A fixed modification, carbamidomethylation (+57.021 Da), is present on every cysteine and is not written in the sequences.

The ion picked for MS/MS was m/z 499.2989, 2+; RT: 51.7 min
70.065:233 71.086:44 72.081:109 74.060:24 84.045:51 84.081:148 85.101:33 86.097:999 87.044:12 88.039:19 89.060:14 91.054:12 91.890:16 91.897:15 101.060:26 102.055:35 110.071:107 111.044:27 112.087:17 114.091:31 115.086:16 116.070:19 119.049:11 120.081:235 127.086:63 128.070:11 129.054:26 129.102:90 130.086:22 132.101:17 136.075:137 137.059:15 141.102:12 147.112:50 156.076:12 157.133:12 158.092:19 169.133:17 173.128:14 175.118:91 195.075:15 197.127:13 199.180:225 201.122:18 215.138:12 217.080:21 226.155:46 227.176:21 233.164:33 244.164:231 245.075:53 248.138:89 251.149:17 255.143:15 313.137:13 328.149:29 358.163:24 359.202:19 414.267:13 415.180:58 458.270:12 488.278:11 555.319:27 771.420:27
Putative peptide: LIDELGLPK 95%
Formula: C46H80N10O14 | Precursor error: -2.3 ppm | Intensity explained: 60% | Backbone bonds with an ion: 4 of 8 | Source protein: Serpin A3-8-like (LOC107033900, A0ABM5DGQ6) | Residues: 352-360 | Taxon: Vicugna pacos | Measured neutral mass: 996.583 Da | Order not fixed by the main ion series: D3-L5, G6-L7
Assigned peaks:
70.065 233 immonium P
71.086 44 unassigned
72.081 109 unassigned
74.060 24 unassigned
84.045 51 immonium E-H2O
84.081 148 immonium K-NH3
85.101 33 unassigned
86.097 999 immonium L/I
87.044 12 unassigned
88.039 19 immonium D
89.060 14 unassigned
91.054 12 unassigned
91.890 16 unassigned
91.897 15 unassigned
101.060 26 unassigned
102.055 35 immonium E
110.071 107 unassigned
111.044 27 unassigned
112.087 17 unassigned
114.091 31 unassigned
115.086 16 unassigned
116.070 19 unassigned
119.049 11 unassigned
120.081 235 unassigned
127.086 63 unassigned
128.070 11 unassigned
129.054 26 unassigned
129.102 90 y1-H2O
130.086 22 y1-NH3
132.101 17 unassigned
136.075 137 unassigned
137.059 15 unassigned
141.102 12 unassigned
147.112 50 y1
156.076 12 unassigned
157.133 12 unassigned
158.092 19 unassigned
169.133 17 unassigned
173.128 14 unassigned
175.118 91 unassigned
195.075 15 unassigned
197.127 13 unassigned
199.180 225 a2
201.122 18 unassigned
215.138 12 unassigned
217.080 21 int. DE-CO
226.155 46 y2-H2O
227.176 21 b2
233.164 33 unassigned
244.164 231 y2
245.075 53 int. DE
248.138 89 unassigned
251.149 17 unassigned
255.143 15 unassigned
313.137 13 unassigned
328.149 29 unassigned
358.163 24 unassigned
359.202 19 unassigned
414.267 13 y4
415.180 58 int. DELG
458.270 12 unassigned
488.278 11 unassigned
555.319 27 unassigned
771.420 27 y7

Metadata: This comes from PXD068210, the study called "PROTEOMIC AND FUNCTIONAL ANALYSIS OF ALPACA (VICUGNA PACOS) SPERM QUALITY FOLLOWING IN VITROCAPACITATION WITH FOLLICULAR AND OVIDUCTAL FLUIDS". Material from Vicugna pacos was analysed. The study asks how follicular fluid and oviductal fluid from the peri-ovulatory female tract shape alpaca sperm capacitation. Pooled sperm were incubated in Fert-TALP alone or with 20% follicular or oviductal fluid, and sperm function and proteomes were compared. The fluids themselves were also profiled. The runs here are duplicate injections of pooled follicular fluid. Recorded for this sample: material: follicular fluid; time: preovulatory (7-9 mm follicles). Protease for the digest: trypsin. Data were collected with HCD fragmentation on Q Exactive.